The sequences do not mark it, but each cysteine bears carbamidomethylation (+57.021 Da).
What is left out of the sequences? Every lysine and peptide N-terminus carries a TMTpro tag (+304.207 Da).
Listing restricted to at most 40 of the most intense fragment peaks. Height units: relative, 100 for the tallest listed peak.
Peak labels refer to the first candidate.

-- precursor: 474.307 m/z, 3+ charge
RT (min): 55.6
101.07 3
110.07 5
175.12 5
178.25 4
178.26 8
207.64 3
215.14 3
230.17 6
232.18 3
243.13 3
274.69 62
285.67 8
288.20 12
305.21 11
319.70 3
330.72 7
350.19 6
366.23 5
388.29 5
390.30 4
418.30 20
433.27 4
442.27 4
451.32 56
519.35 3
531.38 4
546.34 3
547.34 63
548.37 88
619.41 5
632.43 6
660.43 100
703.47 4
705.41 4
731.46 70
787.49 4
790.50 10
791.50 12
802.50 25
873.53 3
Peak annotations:
int. EL-CO: 215.14
int. EL: 243.13
y2(2+): 274.69
intact tag: 305.21
a1: 390.30
b1: 418.30
y1: 451.32
a2: 519.35
b2: 547.34
y2: 548.37
y3: 619.41
a3: 632.43
b3: 660.43
a4: 703.47
b4: 731.46
b5: 802.50
b6: 873.53
Top hit: LELAAAPK
Assignment confidence: 99%
Modifications: only the fixed ones; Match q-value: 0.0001; Neutral mass: 1419.899 Da; Stretches of unproven order: none

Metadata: The sample comes from Mus musculus. Conditions of this sample: material: heart. Protein cleavage by trypsin. Setup: Orbitrap Fusion Lumos, HCD.